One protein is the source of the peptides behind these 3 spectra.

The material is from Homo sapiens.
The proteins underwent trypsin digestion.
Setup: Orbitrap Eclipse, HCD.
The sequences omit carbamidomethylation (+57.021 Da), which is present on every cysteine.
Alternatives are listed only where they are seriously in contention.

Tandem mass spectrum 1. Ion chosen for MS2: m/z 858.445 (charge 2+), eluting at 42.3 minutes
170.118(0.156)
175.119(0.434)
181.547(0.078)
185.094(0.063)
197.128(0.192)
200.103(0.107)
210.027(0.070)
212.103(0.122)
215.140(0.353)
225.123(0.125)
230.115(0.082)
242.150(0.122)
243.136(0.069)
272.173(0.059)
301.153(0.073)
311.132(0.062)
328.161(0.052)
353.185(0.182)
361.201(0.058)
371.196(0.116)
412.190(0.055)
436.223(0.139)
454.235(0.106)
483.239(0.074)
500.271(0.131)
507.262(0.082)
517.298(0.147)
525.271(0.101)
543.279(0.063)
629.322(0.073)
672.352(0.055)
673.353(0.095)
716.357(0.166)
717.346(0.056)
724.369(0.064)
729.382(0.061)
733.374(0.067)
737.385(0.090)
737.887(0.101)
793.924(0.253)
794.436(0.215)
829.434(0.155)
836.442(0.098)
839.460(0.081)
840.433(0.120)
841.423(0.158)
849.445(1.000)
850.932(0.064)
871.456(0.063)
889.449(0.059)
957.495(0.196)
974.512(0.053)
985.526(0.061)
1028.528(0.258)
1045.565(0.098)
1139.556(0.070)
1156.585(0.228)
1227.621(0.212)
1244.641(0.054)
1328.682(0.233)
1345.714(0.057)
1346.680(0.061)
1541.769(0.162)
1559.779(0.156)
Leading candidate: ELQTAQAQLSEWRR, probability 0.99
Labelled peaks:
849.445: parent-H2O^2
175.119: y1
215.140: a2
1028.528: y8-NH3
793.924: y13^2
1328.682: y11-NH3
1156.585: y9-NH3
1227.621: y10-NH3
957.495: y7-NH3
353.185: b3-H2O
716.357: y5-NH3
1541.769: b13
829.434: y6-NH3
517.298: y3
500.271: y3-NH3
225.123: b2-H2O
242.150: int(LQ)
212.103: int(QT-H2O)
371.196: b3
200.103: int(AQ)
454.235: b4-H2O
737.887: y12^2 M+1
525.271: b5-H2O
1045.565: y8
673.353: y11^2
737.385: y12^2
230.115: int(QT)
629.322: y4-NH3
301.153: int(QTA)
243.136: b2
733.374: y5
724.369: b7-H2O
543.279: b5
1345.714: y11
1244.641: y10
974.512: y7
328.161: int(QAQ)

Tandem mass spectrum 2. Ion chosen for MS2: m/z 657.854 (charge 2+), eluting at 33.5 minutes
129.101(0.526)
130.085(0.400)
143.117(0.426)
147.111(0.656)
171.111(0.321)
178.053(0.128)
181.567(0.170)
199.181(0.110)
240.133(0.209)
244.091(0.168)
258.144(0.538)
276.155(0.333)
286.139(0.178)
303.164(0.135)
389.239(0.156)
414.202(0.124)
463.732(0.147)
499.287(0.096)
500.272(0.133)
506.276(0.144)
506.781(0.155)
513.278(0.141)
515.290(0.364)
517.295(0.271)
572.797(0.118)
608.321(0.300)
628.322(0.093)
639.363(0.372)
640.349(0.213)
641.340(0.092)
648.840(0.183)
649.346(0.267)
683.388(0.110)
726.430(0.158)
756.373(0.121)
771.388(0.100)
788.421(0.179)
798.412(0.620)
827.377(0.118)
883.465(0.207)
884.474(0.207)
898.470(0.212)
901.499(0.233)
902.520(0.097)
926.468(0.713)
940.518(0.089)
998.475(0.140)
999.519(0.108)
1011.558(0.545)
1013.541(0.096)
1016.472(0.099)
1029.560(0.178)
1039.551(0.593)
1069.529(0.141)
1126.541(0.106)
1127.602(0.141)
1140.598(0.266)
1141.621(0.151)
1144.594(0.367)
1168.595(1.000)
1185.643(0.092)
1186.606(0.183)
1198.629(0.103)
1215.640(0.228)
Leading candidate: VADQLRDQLEK, probability 0.99
Labelled peaks:
1168.595: b10
926.468: b8
147.111: y1
798.412: b7
1039.551: b9
1011.558: y8-H2O
258.144: a3
129.101: y1-H2O
143.117: a2
130.085: y1-NH3
1144.594: y9
515.290: y8^2
276.155: y2
171.111: b2
608.321: y10^2
517.295: y4
649.346: parent-NH3^2
1140.598: a10
901.499: y7
1215.640: y10
898.470: a8
884.474: y7-NH3
648.840: parent-H2O^2
788.421: y6
1029.560: y8
286.139: b3
244.091: int(DQ)
389.239: y3
506.781: y8-NH3^2
463.732: b8^2
506.276: y8-H2O^2
513.278: int(DQLR)
500.272: y4-NH3
414.202: b4
572.797: y9^2
683.388: b6
1198.629: y10-NH3
771.388: y6-NH3
499.287: y4-H2O

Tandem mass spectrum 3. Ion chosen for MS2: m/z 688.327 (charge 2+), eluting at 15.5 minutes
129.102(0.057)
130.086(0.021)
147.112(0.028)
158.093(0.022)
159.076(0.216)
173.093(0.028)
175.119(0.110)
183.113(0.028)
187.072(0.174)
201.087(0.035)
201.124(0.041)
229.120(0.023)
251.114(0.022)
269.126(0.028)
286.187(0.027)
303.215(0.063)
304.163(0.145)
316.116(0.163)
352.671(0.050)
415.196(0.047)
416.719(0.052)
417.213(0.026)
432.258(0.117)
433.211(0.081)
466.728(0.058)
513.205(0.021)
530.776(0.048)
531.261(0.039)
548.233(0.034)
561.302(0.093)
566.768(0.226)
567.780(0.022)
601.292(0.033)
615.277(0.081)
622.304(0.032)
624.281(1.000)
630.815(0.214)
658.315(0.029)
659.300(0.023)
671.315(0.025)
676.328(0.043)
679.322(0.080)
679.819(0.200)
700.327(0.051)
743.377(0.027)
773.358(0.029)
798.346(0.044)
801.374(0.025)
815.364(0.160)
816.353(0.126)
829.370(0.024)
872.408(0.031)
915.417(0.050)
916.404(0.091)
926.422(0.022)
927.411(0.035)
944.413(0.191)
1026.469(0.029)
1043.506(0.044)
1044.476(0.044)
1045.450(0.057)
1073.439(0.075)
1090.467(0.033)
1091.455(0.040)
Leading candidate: DAEVERDEERK, probability 0.99
Labelled peaks:
159.076: a2
630.815: y10^2
679.819: parent-NH3^2
944.413: b8
187.072: b2
316.116: b3
815.364: b7
432.258: y3
561.302: y4
916.404: a8
615.277: b10^2
679.322: parent-H2O^2
1073.439: b9
303.215: y2
1045.450: a9
129.102: y1-H2O
416.719: y6^2
700.327: b6
530.776: y8^2
415.196: int(EER)
1043.506: y8-NH3
676.328: y5
201.124: int(EV-CO)
201.087: int(AE)
622.304: y10-NH3^2
658.315: y5-H2O
173.093: int(AE-CO)
147.112: y1
286.187: y2-NH3
229.120: int(EV)
659.300: y5-NH3
130.086: y1-NH3

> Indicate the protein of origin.
Myosin-14 (MYH14, Q7Z406).